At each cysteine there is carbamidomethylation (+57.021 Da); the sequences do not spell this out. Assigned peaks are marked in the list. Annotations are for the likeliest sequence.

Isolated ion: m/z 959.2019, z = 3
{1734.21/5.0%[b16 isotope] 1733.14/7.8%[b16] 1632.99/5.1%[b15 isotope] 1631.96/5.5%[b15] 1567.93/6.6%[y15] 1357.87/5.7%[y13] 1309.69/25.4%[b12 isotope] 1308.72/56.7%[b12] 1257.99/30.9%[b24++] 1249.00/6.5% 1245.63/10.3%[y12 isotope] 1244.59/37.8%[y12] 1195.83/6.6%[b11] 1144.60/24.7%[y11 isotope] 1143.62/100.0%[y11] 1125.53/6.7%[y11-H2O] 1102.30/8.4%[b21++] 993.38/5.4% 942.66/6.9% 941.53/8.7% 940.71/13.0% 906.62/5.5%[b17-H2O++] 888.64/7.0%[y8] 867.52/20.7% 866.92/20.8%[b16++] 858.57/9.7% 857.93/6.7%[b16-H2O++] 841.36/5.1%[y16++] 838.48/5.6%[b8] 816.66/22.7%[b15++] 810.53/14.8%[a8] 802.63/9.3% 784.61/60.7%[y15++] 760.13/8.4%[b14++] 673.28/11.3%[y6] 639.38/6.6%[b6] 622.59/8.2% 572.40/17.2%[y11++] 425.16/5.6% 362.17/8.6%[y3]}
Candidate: LAQVQVAQDNKIPLITPTGTNPTITNK - 0.90
Modified residues: none; Monoisotopic mass: 2874.5815 Da; Bonds covered: 10 of 26; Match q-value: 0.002; Source protein: Branched-chain amino acid transport system substrate-binding protein (HNR31_002564, A0A7V9Z872); Position in protein: 125-151; Protein's organism: Thermaerobacillus caldiproteolyticus; Measured neutral mass: 2874.584 Da; Specificity: one end was not made by the enzyme; Order not shown by the fragments: L1-V6, A7-Q8, D9-K11, P13-L14, P17-G19, T20-N21, P22-I24, T25-K27

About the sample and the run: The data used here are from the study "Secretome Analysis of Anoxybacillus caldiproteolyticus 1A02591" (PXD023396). Sampled organism(s): Thermaerobacillus caldiproteolyticus. The sample: strain: 1A02591; material: culture supernatant (secretome); medium: casein medium (0.3% casein, 0.2% yeast extract, artificial seawater, pH 7.5); time: 12 h growth at 55°C; extract: TCA/acetone precipitated proteins, trypsin digest; genome: JAEILW000000000. Digestion enzyme: trypsin. Run on LTQ Orbitrap Elite, fragmented with CID. Fragment tolerance: 0.5 m/z.